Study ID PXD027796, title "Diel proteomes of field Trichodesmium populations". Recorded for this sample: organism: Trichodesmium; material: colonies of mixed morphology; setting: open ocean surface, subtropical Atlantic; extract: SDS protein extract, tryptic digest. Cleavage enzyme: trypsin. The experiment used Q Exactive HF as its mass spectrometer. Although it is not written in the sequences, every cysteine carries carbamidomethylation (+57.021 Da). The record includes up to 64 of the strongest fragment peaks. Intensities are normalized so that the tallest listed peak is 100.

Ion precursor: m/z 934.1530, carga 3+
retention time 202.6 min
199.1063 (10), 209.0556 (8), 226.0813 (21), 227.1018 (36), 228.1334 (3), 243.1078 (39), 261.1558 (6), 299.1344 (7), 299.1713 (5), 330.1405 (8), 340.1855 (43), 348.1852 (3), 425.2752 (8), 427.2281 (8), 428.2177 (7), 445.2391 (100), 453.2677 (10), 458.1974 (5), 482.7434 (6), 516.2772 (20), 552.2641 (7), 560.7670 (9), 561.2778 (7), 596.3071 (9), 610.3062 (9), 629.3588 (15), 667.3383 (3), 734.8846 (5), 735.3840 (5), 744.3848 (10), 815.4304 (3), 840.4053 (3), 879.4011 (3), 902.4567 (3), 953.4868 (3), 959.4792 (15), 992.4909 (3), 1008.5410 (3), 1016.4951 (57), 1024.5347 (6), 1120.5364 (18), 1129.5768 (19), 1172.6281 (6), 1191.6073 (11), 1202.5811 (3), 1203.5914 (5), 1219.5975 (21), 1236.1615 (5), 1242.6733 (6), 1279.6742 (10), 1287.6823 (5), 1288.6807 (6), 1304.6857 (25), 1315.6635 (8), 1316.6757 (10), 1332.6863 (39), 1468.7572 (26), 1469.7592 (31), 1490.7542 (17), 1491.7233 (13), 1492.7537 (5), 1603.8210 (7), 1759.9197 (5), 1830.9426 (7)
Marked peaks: no assignments
Call: no confident match
Measured neutral mass: 2799.437 Da